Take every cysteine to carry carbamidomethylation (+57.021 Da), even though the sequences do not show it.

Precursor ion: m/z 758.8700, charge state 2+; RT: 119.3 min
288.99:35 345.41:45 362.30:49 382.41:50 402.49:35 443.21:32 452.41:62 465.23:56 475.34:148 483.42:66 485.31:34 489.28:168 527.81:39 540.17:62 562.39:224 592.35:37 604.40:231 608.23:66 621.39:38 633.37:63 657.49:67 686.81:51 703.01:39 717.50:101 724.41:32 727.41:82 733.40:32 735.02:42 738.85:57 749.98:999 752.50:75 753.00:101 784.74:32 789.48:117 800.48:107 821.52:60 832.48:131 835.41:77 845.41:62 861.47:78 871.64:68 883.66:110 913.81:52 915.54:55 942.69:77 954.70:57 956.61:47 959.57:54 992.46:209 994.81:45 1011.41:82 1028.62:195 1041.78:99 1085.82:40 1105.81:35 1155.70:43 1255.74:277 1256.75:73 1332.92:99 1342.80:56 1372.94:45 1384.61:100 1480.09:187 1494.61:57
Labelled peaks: 749.98 p-H2O(2+), 604.40 y5, 992.46 y8, 1028.62 b8, 489.28 y4, 832.48 y7, 800.48 b6, 717.50 y6, 657.49 a5, 1342.80 b11, 362.30 b3, 1155.70 y9, 402.49 y3
Proposed peptide: LFTYCDLDSLNR 99%
Chemical formula: C66H101N17O22S
Cleavages seen: 8 of 11
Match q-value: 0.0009
Protein match: Pyridine nucleotide-disulfide oxidoreductase (dnl_49520, A0A975GIG6)
Neutral mass: 1515.725 Da
Residues the ladder does not order: L1-T3, L10-N11

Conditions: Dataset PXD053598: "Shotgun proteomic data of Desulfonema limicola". The biological material was derived from Desulfonema limicola str. Jadebusen. Digestion enzyme: trypsin. The spectra were recorded on Bruker Daltonics amaZon series. Fragment masses are of low resolution, good to about 0.5 m/z.